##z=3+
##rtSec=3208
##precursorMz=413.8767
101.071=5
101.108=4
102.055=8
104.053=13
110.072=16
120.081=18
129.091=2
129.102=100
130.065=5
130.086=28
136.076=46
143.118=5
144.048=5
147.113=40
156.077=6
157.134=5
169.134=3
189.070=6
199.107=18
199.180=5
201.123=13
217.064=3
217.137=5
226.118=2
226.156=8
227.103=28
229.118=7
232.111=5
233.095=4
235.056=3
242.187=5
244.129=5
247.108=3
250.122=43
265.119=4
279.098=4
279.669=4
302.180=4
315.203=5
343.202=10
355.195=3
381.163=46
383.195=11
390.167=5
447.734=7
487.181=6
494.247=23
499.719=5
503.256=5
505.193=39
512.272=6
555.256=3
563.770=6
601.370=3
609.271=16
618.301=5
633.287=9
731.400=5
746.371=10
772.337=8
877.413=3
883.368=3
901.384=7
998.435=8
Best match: LKPEYDIMCK, 0.99
Theoretical neutral mass: 1238.6039 Da | Bonds covered: 9 of 9 | Protein: Obg-like ATPase 1 (Ola1, Q9CZ30) | Location: 179-188 | Species: Mus musculus
Peaks accounted for: 147.113 (y1), 250.122 (y2), 381.163 (y3), 494.247 (y4), 609.271 (y5), 772.337 (y6), 901.384 (y7), 998.435 (y8), 499.719 (y8²⁺), 563.770 (y9²⁺), 242.187 (b2), 746.371 (b6), 129.102 (y1-H2O), 130.086 (y1-NH3), 232.111 (y2-H2O), 233.095 (y2-NH3), 883.368 (y7-H2O), 555.256 (y9-NH3²⁺), 199.107 (internal-PE-CO), 201.123 (internal-DI-CO), 226.156 (internal-KP), 227.103 (internal-PE), 229.118 (internal-DI), 235.056 (internal-MC), 279.098 (internal-YD), 355.195 (internal-KPE), 390.167 (internal-PEY), 505.193 (internal-PEYD), 101.108 (immonium K), 102.055 (immonium E), 104.053 (immonium M), 136.076 (immonium Y)

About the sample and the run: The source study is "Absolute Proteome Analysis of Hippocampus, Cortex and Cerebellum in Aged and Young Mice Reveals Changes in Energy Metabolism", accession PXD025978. Species sampled: Mus musculus. Sample conditions: strain: C57BL/10J; extract: SDS lysate, MED FASP LysC and trypsin digest. Digest: trypsin. Run on Q Exactive HF, fragmented with HCD.